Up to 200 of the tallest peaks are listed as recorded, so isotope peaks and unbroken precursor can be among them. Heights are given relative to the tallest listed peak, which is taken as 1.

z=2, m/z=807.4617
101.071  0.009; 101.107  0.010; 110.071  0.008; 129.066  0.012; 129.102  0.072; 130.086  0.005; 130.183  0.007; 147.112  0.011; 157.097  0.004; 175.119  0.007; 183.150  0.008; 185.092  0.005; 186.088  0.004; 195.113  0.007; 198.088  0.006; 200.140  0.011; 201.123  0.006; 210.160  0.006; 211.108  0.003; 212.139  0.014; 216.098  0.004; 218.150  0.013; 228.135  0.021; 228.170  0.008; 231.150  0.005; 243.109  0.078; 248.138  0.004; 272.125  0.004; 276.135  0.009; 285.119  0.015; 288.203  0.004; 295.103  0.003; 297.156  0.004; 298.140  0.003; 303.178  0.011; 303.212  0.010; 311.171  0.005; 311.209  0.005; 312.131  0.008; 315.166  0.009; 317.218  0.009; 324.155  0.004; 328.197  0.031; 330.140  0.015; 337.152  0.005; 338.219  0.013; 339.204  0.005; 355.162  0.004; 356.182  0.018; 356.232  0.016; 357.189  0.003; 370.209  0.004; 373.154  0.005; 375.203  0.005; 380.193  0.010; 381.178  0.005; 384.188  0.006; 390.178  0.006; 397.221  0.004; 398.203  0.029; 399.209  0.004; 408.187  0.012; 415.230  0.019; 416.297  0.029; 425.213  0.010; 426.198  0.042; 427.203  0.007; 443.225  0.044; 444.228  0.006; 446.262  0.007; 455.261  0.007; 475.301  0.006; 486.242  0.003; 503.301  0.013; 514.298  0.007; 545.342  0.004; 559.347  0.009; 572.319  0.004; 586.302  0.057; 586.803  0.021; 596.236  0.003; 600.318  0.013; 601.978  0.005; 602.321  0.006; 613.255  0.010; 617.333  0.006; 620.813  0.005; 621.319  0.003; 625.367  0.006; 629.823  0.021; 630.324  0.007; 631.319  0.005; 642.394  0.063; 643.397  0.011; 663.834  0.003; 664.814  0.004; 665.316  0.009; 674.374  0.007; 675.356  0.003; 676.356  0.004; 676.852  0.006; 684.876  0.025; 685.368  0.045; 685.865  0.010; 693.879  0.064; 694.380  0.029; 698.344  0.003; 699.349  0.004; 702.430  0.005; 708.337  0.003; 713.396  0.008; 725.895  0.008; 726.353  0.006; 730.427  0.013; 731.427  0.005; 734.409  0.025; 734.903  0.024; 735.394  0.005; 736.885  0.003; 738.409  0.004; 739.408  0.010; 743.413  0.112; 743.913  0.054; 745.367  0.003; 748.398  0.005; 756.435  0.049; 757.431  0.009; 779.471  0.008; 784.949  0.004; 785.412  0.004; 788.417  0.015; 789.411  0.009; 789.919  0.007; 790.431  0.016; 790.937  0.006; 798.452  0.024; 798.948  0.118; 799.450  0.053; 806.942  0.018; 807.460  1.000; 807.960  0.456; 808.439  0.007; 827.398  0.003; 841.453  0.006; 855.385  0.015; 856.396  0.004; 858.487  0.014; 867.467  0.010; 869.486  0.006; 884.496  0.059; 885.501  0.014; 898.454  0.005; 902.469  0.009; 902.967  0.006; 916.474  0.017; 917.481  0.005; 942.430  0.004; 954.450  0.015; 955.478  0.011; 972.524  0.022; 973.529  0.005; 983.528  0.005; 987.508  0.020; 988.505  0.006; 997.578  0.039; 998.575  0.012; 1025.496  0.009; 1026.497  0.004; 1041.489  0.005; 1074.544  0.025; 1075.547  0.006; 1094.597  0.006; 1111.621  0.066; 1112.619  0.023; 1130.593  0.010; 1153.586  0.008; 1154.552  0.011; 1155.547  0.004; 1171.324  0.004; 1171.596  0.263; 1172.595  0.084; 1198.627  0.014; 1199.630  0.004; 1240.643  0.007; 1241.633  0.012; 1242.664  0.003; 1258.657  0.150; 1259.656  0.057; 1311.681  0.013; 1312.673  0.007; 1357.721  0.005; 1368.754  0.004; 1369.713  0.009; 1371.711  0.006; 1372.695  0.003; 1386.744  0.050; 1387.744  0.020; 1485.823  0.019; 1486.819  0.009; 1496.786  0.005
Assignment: KVQFNLQNPELRK
Reliability: very high
Chemical formula: C72H120N22O20
Theoretical neutral mass: 1612.9049 Da
Precursor error: +2.4 ppm
Bond coverage: 12 of 12
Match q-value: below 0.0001
Organism: Akkermansia muciniphila
Measured neutral mass: 1612.909 Da
Annotation: {"101.071": "immonium Q", "101.107": "a1", "129.102": "y1-H2O", "130.086": "y1-NH3", "147.112": "y1", "200.140": "int(VQ-CO)", "210.160": "b2-H2O", "228.135": "int(VQ)", "228.170": "b2", "248.138": "int(QF-CO)", "276.135": "int(QF)", "303.212": "y2", "338.219": "b3-H2O", "339.204": "b3-NH3", "356.232": "b3", "370.209": "y6-NH3++", "375.203": "int(VQF)", "390.178": "int(QFN)", "416.297": "y3", "475.301": "a4", "503.301": "b4", "545.342": "y4", "600.318": "b5-NH3", "617.333": "b5", "625.367": "y5-NH3", "642.394": "y5", "643.397": "y5 iso1", "684.876": "y11-H2O++", "685.368": "y11-NH3++", "685.865": "y11-NH3++ iso1", "693.879": "y11++", "694.380": "y11++ iso1", "702.430": "a6", "713.396": "b6-NH3", "725.895": "b12-NH3++", "730.427": "b6", "731.427": "b6 iso1", "734.409": "b12++", "739.408": "y6-NH3", "743.413": "y12++", "743.913": "y12++ iso1", "756.435": "y6", "798.452": "parent-H2O++", "798.948": "parent-NH3++", "799.450": "parent-NH3++ iso1", "807.460": "parent++", "807.960": "parent++ iso1", "841.453": "b7-NH3", "858.487": "b7", "867.467": "y7-NH3", "884.496": "y7", "885.501": "y7 iso1", "972.524": "b8", "973.529": "b8 iso1", "997.578": "y8", "998.575": "y8 iso1", "1094.597": "y9-NH3", "1111.621": "y9", "1112.619": "y9 iso1", "1198.627": "b10", "1199.630": "b10 iso1", "1368.754": "y11-H2O", "1369.713": "y11-NH3", "1386.744": "y11", "1387.744": "y11 iso1", "1485.823": "y12", "1486.819": "y12 iso1"}
Probable co-eluting peptide: GANLSPSAQNDLEVAK (2+, m/z 807.41): b2 129.066, y2 218.150, b3 243.109, y3 317.218, b5 443.225, y4 446.262, y5 559.347, y6 674.374, b8 698.344, y7 788.417, y8 916.474, y9 987.508, y10 1074.544, y11 1171.596, y13 1371.711

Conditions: The origin of the sample is Akkermansia muciniphila ATCC BAA-835. Experimental condition: strain: MucT (ATCC BAA-835); material: cells; medium: basal medium; treatment: vehicle control; time: 12 h. The digest was prepared with trypsin. The measurements used Orbitrap Exploris 480 as the mass spectrometer and HCD for fragmentation.